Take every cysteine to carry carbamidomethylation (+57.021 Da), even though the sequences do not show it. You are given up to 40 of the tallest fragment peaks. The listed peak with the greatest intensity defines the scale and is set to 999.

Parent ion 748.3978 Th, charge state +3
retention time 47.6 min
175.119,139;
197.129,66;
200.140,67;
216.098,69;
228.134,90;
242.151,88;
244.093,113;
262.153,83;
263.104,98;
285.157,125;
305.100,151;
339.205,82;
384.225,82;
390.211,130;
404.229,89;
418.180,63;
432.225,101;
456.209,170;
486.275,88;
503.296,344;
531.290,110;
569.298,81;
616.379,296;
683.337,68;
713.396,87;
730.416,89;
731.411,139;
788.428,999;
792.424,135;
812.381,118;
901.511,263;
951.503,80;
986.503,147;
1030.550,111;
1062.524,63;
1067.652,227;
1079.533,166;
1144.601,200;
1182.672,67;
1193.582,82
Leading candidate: VGVGAFPTEQINEIGDLLQSR
Probability: 99%
Mods: none | Elemental formula: C98H159N27O33 | Theoretical neutral mass: 2242.1594 Da | Mass error: +5.4 ppm | Matched intensity: 69% | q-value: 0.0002 | Order not fixed by the main ion series: V1-A5, P7-Q10
Peak identities: 175.12 [y1], 262.15 [y2], 390.21 [y3], 503.30 [y4], 616.38 [y5], 731.41 [y6], 788.43 [y7], 901.51 [y8], 1030.55 [y9], 1144.60 [y10], 384.23 [b5], 531.29 [b6], 986.50 [b10], 713.40 [y6-H2O], 200.14 [internal IN-CO], 216.10 [internal QS], 228.13 [internal IN], 242.15 [internal QI], 244.09 [internal NE], 285.16 [internal GVGA], 456.21 [internal PTEQ], 569.30 [internal PTEQI], 683.34 [internal PTEQIN]

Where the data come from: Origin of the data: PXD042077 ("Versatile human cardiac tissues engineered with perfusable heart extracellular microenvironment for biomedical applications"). Sample source (organism): Sus scrofa domesticus. Proteolytic enzyme: trypsin. Fragmentation: HCD; instrument: Q Exactive HF.